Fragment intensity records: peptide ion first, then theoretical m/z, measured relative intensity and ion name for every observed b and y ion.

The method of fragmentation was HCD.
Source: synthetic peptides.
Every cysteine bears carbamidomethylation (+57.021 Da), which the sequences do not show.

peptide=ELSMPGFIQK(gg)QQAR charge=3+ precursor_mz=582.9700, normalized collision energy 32
175.119=6 y(1)
243.134=5 b(2)
246.156=5 y(2)
330.166=4 b(3)
372.709=1 y(5)(2+)
374.215=7 y(3)
436.738=1 y(6)(2+)
493.281=3 y(7)(2+)
502.273=13 y(4)
566.815=4 y(8)(2+)
595.325=4 y(9)(2+)
643.852=100 y(10)(2+)
709.372=4 y(11)(2+)
744.411=16 y(5)
872.470=24 y(6)
985.554=11 y(7)
1132.622=3 y(8)
1189.644=6 y(9)
1286.696=4 y(10)

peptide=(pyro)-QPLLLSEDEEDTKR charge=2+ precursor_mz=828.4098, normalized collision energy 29
175.119=12 y(1)
209.092=3 b(2)
303.214=2 y(2)
322.176=7 b(3)
404.262=11 y(3)
435.260=57 b(4)
519.289=7 y(4)
548.344=11 b(5)
554.741=8 y(9)(2+)
611.283=11 y(10)(2+)
635.376=3 b(6)
648.331=6 y(5)
667.825=9 y(11)(2+)
724.367=4 y(12)(2+)
777.374=15 y(6)
892.401=18 y(7)
1021.443=19 y(8)
1108.475=100 y(9)
1221.559=38 y(10)
1334.643=5 y(11)

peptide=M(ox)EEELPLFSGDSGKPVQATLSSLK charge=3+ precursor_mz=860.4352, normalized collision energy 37
147.113=24 y(1)
260.197=18 y(2)
277.085=89 b(2)
347.229=20 y(3)
406.128=80 b(3)
434.261=36 y(4)
535.170=59 b(4)
547.345=17 y(5)
586.356=4 y(11)(2+)
648.255=7 b(5)
648.393=19 y(6)
658.383=5 y(13)(2+)
719.430=24 y(7)
744.407=3 y(15)(2+)
787.923=13 y(16)(2+)
847.488=19 y(8)
861.457=22 y(17)(2+)
917.999=7 y(18)(2+)
946.557=7 y(9)
966.525=35 y(19)(2+)
1023.068=3 y(20)(2+)
1043.609=100 y(10)
1087.589=3 y(21)(2+)
1171.704=5 y(11)
1228.726=11 y(12)
1315.758=14 y(13)
1430.785=4 y(14)
1487.806=8 y(15)
1574.838=13 y(16)
1721.907=6 y(17)
1932.044=3 y(19)

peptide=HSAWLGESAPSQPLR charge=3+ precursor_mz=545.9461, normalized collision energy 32
175.119=5 y(1)
225.098=4 b(2)
296.135=4 b(3)
298.153=3 b(5)(2+)
326.664=4 b(6)(2+)
349.203=37 y(6)(2+)
384.722=2 y(7)(2+)
385.256=14 y(3)
391.185=2 b(7)(2+)
434.701=2 b(8)(2+)
482.215=12 b(4)
513.314=6 y(4)
595.299=24 b(5)
600.346=16 y(5)
652.320=15 b(6)
697.399=100 y(6)
768.436=5 y(7)
781.363=9 b(7)
855.468=7 y(8)
868.395=5 b(8)
939.432=3 b(9)
1041.532=1 y(10)

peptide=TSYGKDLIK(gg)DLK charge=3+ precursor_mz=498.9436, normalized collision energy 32
147.113=36 y(1)
189.087=52 b(2)
260.197=88 y(2)
309.184=2 y(4)(2+)
326.650=1 b(6)(2+)
365.727=2 y(5)(2+)
375.224=27 y(3)
537.267=2 b(5)
543.830=31 y(8)(2+)
572.340=58 y(9)(2+)
617.362=96 y(4)
652.294=13 b(6)
653.872=100 y(10)(2+)
697.388=59 y(11)(2+)
730.446=35 y(5)
765.378=20 b(7)
843.530=21 y(6)
878.462=5 b(8)
958.557=47 y(7)
1086.652=6 y(8)
1143.673=12 y(9)

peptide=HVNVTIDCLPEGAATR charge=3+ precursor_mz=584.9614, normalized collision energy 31
175.119=4 y(1)
237.135=3 b(2)
276.150=2 b(5)(2+)
347.204=2 y(3)
351.178=37 b(3)
390.206=4 b(7)(2+)
418.241=2 y(4)
450.246=8 b(4)
475.262=19 y(5)
551.294=14 b(5)
575.290=2 b(10)(2+)
604.305=12 y(6)
664.378=9 b(6)
701.358=100 y(7)
779.405=13 b(7)
814.442=4 y(8)
939.435=18 b(8)
1052.519=7 b(9)
1089.499=2 y(10)

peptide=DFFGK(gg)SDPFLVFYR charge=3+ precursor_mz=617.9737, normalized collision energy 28
175.119=6 y(1)
263.103=36 b(2)
292.663=4 y(4)(2+)
338.182=12 y(2)
349.205=3 y(5)(2+)
410.171=7 b(3)
471.266=23 y(7)(2+)
485.251=77 y(3)
504.725=4 b(8)(2+)
578.259=4 b(9)(2+)
584.319=100 y(4)
634.801=5 b(10)(2+)
693.364=9 y(10)(2+)
697.403=70 y(5)
709.330=5 b(5)
721.875=11 y(11)(2+)
795.409=34 y(12)(2+)
844.472=14 y(6)
911.389=16 b(7)
941.524=32 y(7)
1008.442=3 b(8)
1056.551=7 y(8)
1143.583=16 y(9)
1155.510=25 b(9)
1268.595=8 b(10)

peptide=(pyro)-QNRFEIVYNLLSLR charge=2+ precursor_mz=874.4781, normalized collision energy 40
175.119=100 y(1)
226.082=16 b(2)
288.203=9 y(2)
375.235=73 y(3)
382.183=24 b(3)
488.319=14 y(4)
658.294=28 b(5)
715.446=15 y(6)
771.378=26 b(6)
870.447=56 b(7)
878.509=40 y(7)
977.578=42 y(8)
1033.510=23 b(8)
1090.662=36 y(9)
1147.553=48 b(9)
1219.704=12 y(10)
1260.637=21 b(10)
1366.773=16 y(11)

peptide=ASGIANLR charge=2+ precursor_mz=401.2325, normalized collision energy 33
159.076=19 b(2)
175.119=87 y(1)
216.098=4 b(3)
288.203=10 y(2)
402.246=20 y(3)
473.283=100 y(4)
586.367=17 y(5)
643.389=78 y(6)
730.421=21 y(7)

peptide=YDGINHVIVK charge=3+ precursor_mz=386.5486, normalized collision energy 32
147.113=100 y(1)
246.181=54 y(2)
279.098=16 b(2)
298.200=11 y(5)(2+)
336.119=5 b(3)
350.656=3 b(6)(2+)
355.221=23 y(6)(2+)
359.265=25 y(3)
400.190=3 b(7)(2+)
411.763=6 y(7)(2+)
440.274=18 y(8)(2+)
458.334=23 y(4)
497.788=8 y(9)(2+)
595.393=15 y(5)
700.305=4 b(6)
709.436=28 y(6)
799.373=1 b(7)

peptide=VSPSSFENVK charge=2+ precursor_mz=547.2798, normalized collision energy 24
187.108=7 b(2)
454.230=100 y(8)(2+)
497.746=9 y(9)(2+)
636.335=1 y(5)
723.367=4 y(6)
810.399=5 y(7)
907.452=15 y(8)
994.484=2 y(9)

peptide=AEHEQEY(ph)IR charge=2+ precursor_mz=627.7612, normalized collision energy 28
175.119=4 y(1)
201.087=1 b(2)
288.203=1 y(2)
338.146=17 b(3)
467.188=10 b(4)
527.721=100 y(7)(2+)
531.233=6 y(3)
592.243=7 y(8)(2+)
595.247=4 b(5)
660.275=9 y(4)
724.290=3 b(6)
788.334=5 y(5)
917.376=17 y(6)
967.319=3 b(7)
1054.435=7 y(7)
1080.403=2 b(8)

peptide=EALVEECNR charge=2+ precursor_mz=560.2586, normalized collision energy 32
175.119=8 y(1)
201.087=32 b(2)
289.162=3 y(2)
314.171=17 b(3)
403.677=3 y(6)(2+)
413.239=1 b(4)
449.193=14 y(3)
578.235=31 y(4)
707.278=100 y(5)
806.346=54 y(6)
919.430=18 y(7)
990.467=2 y(8)